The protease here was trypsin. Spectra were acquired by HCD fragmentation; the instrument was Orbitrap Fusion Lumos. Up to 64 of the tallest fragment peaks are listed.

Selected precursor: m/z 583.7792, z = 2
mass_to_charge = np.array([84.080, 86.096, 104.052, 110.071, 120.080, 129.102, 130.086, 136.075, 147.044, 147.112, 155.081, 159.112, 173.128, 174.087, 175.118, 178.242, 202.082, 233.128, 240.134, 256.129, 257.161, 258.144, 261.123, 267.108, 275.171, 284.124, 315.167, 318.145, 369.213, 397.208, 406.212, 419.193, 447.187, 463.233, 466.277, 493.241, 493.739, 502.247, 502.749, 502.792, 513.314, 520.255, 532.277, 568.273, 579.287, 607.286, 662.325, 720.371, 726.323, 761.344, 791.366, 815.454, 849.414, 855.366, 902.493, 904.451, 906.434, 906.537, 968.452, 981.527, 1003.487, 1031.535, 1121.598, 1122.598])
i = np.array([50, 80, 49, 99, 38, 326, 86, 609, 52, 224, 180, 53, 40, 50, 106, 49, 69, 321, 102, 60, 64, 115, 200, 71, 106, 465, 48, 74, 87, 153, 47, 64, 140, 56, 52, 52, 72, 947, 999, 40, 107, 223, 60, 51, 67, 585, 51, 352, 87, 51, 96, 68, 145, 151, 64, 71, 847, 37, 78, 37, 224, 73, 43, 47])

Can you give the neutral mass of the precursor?
M = (m/z − 1.00728) × 2 = 1165.544 Da.

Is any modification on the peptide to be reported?
Nope.

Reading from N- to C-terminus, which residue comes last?
Lysine, written K.

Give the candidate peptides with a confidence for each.
YPGEISGGMQK
Probability: 99%
Lower-ranked matches: nothing close

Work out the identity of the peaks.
{"y10(2+) isotope": 502.749, "y10(2+)": 502.247, "y9": 906.434, "Y immonium": 136.075, "y6": 607.286, "int. PGE": 284.124, "y7": 720.371, "y1-H2O": 129.102, "a2": 233.128, "y10": 1003.487, "y1": 147.112, "y5": 520.255, "b2": 261.123, "int. PG": 155.081, "int. PGEI": 397.208, "y8": 849.414, "b4": 447.187, "y2-NH3": 258.144, "y2": 275.171, "y1-NH3": 130.086, "L/I immonium": 86.096, "b3": 318.145, "y10-NH3(2+)": 493.739, "int. SGG": 202.082, "y2-H2O": 257.161, "a4": 419.193, "y4": 463.233, "y10-H2O(2+)": 493.241, "b8": 761.344, "K-NH3 immonium": 84.080, "M immonium": 104.052, "int. ISGG": 315.167, "y3": 406.212}

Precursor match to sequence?
Theoretical m/z 583.7792; mass error +0.1 ppm.

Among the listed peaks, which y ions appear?
y1, y2, y3, y4, y5, y6, y7, y8, y9 and y10.

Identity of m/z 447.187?
The signal at m/z 447.187 is annotated b4: the first 4 residues (YPGE), charge 1+.